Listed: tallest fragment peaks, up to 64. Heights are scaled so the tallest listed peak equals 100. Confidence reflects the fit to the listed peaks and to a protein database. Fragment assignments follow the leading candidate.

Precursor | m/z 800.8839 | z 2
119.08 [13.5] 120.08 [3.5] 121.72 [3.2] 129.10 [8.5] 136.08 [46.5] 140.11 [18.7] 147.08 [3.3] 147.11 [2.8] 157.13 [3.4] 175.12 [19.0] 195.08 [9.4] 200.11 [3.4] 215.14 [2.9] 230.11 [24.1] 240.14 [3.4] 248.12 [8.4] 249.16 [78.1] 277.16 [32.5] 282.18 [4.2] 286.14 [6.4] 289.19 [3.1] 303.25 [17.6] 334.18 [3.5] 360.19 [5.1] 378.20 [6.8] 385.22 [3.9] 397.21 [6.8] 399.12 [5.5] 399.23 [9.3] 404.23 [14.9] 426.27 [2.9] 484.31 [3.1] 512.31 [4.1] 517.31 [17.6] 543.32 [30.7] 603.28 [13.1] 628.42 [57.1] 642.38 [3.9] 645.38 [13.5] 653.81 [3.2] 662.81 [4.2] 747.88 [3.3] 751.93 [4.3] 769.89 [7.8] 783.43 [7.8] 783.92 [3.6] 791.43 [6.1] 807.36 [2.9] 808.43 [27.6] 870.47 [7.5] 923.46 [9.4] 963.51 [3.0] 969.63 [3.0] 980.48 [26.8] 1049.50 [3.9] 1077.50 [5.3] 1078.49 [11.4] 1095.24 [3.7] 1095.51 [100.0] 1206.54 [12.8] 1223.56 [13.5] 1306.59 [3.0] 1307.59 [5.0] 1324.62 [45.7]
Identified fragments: 136.08 (imm Y), 147.08 (y1), 215.14 (IT internal), 230.11 (y2-H2O), 248.12 (y2), 249.16 (a2), 277.16 (b2), 360.19 (b3-H2O), 378.20 (b3), 404.23 (y3), 517.31 (y4), 603.28 (b5-H2O), 653.81 (y11-H2O++), 662.81 (y11++), 808.43 (y6), 923.46 (y7), 980.48 (y8), 1077.50 (y9-H2O), 1078.49 (y9-NH3), 1095.51 (y9), 1206.54 (y10-NH3), 1223.56 (y10), 1307.59 (y11-NH3), 1324.62 (y11)
Peptide matches: {"YITQN[+0.9840]GDYQLRTQ": "99%"}
Modifications: deamidation on N5; Theoretical neutral mass: 1599.7529 Da; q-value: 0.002; Protein match: AP-1 complex subunit mu-1 (AP1M1, Q9BXS5); Protein positions: 411-423; Protein's organism: Homo sapiens; Observed mass: 1599.753 Da; Order not fixed by the main ion series: Y1-I2, Y8-Q9

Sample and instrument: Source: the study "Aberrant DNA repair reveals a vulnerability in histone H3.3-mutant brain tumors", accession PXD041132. Sample organism: Homo sapiens. The sample: strain: U2OS; material: cells (histone gel bands from total extract). Peptides were produced with trypsin as the protease. Fragmentation was carried out by HCD, with Q Exactive HF as the instrument.